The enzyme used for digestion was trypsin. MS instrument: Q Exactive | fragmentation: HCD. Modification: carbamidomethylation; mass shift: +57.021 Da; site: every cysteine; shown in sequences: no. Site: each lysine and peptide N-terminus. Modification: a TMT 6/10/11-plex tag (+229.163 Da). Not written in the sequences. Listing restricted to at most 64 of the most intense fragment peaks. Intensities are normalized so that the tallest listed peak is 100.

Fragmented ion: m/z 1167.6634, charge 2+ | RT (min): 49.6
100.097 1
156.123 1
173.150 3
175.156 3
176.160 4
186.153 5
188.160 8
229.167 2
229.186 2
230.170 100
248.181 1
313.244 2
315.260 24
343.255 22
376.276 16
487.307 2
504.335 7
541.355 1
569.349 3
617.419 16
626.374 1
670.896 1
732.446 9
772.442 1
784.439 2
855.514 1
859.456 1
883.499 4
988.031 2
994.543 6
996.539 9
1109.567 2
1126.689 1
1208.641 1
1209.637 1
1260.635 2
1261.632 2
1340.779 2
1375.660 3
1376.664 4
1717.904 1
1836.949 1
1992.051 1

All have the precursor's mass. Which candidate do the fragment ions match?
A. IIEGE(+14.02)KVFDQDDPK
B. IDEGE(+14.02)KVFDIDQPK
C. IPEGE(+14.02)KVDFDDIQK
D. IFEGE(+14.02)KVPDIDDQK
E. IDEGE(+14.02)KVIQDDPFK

Option C.

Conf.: 0.90
Assigned peaks:
  376.28 y1 +K
  504.34 y2 +Q
  617.42 y3 +I
  732.45 y4 +D
  994.54 y6 +FD
  1109.57 y7 +D
  1208.64 y8 +V
  883.50 y11^2 +GE(+14.02)K
  996.54 y13^2 +PE
  343.26 b1 +I
  569.35 b3 +PE
  626.37 b4 +G
  1126.69 b6 +E(+14.02)K
  1340.78 b8 +VD
  670.90 b8^2
  1717.90 b11 +FDD
  859.46 b11^2
  487.31 y2-17
  988.03 y13-17^2
  315.26 a1
  541.36 a3
  784.44 internal PEGE(+14.02)K
  230.17 whole tag
  1209.64 y8 13C